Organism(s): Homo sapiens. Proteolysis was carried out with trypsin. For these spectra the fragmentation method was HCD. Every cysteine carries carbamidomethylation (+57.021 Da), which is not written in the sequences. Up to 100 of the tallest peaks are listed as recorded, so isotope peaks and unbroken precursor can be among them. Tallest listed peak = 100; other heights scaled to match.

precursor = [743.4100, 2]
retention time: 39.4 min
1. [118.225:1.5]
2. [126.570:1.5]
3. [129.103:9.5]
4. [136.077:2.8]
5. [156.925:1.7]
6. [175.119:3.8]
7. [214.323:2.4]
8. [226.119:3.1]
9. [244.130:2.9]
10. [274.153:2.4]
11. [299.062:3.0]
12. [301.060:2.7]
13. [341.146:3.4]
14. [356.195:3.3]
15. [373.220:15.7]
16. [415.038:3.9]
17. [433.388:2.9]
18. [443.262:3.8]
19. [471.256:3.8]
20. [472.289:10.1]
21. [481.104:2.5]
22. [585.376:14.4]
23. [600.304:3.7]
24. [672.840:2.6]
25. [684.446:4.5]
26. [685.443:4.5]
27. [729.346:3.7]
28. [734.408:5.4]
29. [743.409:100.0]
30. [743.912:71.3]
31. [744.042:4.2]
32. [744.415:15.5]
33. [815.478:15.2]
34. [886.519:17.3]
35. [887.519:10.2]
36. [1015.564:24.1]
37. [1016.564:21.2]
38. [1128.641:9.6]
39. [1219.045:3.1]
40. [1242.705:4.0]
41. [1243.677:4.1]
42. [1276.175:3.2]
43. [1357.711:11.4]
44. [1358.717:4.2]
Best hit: KDNIQ[Deamidated]AMVIVPTR (confident)
PTMs: deamidation on Q5; Chemical formula: C64H112N18O20S; Calculated mass: 1484.8021 Da; Measured neutral mass: 1484.805 Da
Ions assigned: y1 at 175.119, b2-H2O at 226.119, b2 at 244.130, b3-NH3 at 341.146, y3-NH3 at 356.195, y3 at 373.220, a4 at 443.262, b4 at 471.256, y4 at 472.289, y5 at 585.376, b5 at 600.304, y6 at 684.446, parent-H2O^2+ at 734.408, parent^2+ at 743.409, parent^2+ isotope at 743.912, parent^2+ 2nd isotope at 744.415, y7 at 815.478, y8 at 886.519, y8 isotope at 887.519, y9 at 1015.564, y9 isotope at 1016.564, y10 at 1128.641, y11 at 1242.705, y12 at 1357.711, y12 isotope at 1358.717